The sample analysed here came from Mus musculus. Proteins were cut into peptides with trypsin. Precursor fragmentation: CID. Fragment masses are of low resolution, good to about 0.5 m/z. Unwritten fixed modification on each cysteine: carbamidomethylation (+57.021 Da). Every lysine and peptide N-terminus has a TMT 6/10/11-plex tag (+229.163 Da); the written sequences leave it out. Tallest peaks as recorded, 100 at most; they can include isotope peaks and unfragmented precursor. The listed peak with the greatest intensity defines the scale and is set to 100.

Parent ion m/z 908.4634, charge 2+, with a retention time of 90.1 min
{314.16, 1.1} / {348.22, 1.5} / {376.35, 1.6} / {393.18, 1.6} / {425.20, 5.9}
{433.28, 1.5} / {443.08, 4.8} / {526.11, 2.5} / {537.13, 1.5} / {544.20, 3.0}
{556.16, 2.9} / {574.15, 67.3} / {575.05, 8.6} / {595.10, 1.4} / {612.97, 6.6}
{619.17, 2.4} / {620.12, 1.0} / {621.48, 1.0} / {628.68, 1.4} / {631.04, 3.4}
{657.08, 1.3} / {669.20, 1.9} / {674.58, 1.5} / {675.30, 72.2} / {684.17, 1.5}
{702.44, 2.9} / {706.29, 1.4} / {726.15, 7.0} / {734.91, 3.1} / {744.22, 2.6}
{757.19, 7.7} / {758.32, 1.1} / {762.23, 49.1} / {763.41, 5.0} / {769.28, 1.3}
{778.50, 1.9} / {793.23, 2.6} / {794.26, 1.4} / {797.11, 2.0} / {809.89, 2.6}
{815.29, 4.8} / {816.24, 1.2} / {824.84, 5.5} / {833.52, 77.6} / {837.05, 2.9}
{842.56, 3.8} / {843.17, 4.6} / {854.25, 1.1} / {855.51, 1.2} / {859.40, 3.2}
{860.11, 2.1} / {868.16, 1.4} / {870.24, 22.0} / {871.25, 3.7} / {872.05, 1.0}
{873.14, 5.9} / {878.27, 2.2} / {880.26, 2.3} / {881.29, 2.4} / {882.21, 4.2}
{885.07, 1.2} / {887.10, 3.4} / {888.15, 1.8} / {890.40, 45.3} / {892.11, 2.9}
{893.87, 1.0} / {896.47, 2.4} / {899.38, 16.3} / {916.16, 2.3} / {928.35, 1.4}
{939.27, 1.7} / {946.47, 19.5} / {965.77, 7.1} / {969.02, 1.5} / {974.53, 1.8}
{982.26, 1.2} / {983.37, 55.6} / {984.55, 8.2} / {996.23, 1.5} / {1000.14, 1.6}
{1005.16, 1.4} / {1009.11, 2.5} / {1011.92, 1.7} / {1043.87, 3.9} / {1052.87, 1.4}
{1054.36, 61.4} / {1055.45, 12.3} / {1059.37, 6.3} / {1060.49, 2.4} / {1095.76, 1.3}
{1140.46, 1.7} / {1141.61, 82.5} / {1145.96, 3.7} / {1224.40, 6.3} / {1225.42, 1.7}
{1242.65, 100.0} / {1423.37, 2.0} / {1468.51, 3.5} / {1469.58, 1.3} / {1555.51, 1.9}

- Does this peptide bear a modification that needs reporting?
  None to report.

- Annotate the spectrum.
  y5-H2O 556.16; y5 574.15; y5 isotope 575.05; y6 675.30; y7-H2O 744.22; b5 757.19; b5 isotope 758.32; y7 762.23; y7 isotope 763.41; y8-H2O 815.29; y8-H2O isotope 816.24; y8 833.52; b6 870.24; b6 isotope 871.25; precursor-H2O++ 899.38; y9 946.47; b7 983.37; b7 isotope 984.55; b8 1054.36; b8 isotope 1055.45; y10 1059.37; y10 isotope 1060.49; b9 1141.61; b10-H2O 1224.40; b10-H2O isotope 1225.42; b10 1242.65; b12 1468.51; b12 isotope 1469.58

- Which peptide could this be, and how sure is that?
  YGSGYLLASTPESEL (firm)

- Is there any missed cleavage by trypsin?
  None present.